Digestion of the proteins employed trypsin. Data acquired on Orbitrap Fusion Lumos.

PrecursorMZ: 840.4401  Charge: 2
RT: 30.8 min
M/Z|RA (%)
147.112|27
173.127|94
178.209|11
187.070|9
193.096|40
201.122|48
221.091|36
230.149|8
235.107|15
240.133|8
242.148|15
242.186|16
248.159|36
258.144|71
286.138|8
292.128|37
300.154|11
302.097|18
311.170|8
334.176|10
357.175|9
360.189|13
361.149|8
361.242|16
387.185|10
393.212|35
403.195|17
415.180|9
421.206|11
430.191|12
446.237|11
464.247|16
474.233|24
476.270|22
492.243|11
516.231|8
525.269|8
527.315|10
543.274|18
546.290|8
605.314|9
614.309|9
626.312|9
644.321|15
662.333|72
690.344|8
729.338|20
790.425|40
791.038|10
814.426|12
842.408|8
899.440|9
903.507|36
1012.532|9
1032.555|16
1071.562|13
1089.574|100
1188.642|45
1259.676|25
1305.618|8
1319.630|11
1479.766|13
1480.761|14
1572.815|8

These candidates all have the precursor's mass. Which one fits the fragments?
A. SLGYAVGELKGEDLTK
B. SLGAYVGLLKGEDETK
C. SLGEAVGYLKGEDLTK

A fits best.

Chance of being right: 0.99
Fragment ions:
m/z 1089.574: y10
m/z 173.127: a2
m/z 662.333: y6
m/z 258.144: b3
m/z 201.122: b2
m/z 1188.642: y11
m/z 193.096: int. GY-28
m/z 790.425: y7
m/z 292.128: int. GYA
m/z 221.091: int. GY
m/z 903.507: y8
m/z 248.159: y2
m/z 393.212: a4
m/z 147.112: y1
m/z 1259.676: y12
m/z 474.233: b5-18
m/z 476.270: y4
m/z 302.097: int. GED
m/z 403.195: b4-18
m/z 242.186: int. LK
m/z 361.242: y3
m/z 1032.555: y9
m/z 464.247: a5
m/z 235.107: int. YA
m/z 644.321: y6-18
m/z 1480.761: y14 isotope
m/z 1479.766: y14
m/z 1071.562: y10-18
m/z 430.191: int. KGED
m/z 421.206: b4
m/z 492.243: b5
m/z 300.154: int. GEL
m/z 1319.630: b13
m/z 334.176: int. LGY
m/z 415.180: int. GEDL
m/z 187.070: int. GE
m/z 605.314: y5
m/z 357.175: int. AVGE
m/z 230.149: a3
m/z 286.138: int. VGE
m/z 240.133: b3-18